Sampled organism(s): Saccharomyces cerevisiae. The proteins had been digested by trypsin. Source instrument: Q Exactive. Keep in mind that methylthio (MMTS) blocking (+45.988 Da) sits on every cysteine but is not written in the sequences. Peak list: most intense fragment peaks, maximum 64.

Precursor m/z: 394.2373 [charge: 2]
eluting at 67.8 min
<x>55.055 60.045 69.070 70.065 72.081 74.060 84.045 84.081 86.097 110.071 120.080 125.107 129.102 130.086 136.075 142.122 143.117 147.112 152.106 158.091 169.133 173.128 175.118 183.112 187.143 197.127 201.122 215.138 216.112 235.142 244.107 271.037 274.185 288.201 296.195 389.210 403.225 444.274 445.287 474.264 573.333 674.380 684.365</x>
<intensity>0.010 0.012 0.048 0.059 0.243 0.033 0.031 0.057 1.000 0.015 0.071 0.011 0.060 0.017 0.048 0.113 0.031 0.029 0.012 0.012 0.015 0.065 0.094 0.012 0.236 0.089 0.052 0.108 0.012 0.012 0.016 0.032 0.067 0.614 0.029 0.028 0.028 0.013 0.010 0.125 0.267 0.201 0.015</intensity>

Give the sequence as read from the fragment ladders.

With a charge of 2+, the precursor at m/z 394.2373 amounts to 786.460 Da as a neutral molecule.

The y series goes from the C-terminus, and its starting value is water plus a proton (19.018):
y1 175.118: +156.100 = R
y2 288.201: +113.083 = L/I
y3 403.225: +115.024 = D
y4 474.264: +71.039 = A
y5 573.333: +99.069 = V
y6 674.380: +101.047 = T
The gap from the last y ion to the whole peptide (MH+) is 113.09, which corresponds to L/I

For the matched peptide, ITVADIR, the calculated mass is 786.460 Da. These steps cannot tell L from I.

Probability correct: 99%
Matched peaks: y1 (175.118), y2 (288.201), y3 (403.225), y4 (474.264), y5 (573.333), y6 (674.380), b2 (215.138), y1-NH3 (158.091), b2-H2O (197.127), b3-H2O (296.195), a2 (187.143), internal TV-CO (173.128), internal TV-H2O (183.112), internal TV (201.122), imm(V) (72.081), imm(T) (74.060), imm(L/I) (86.097)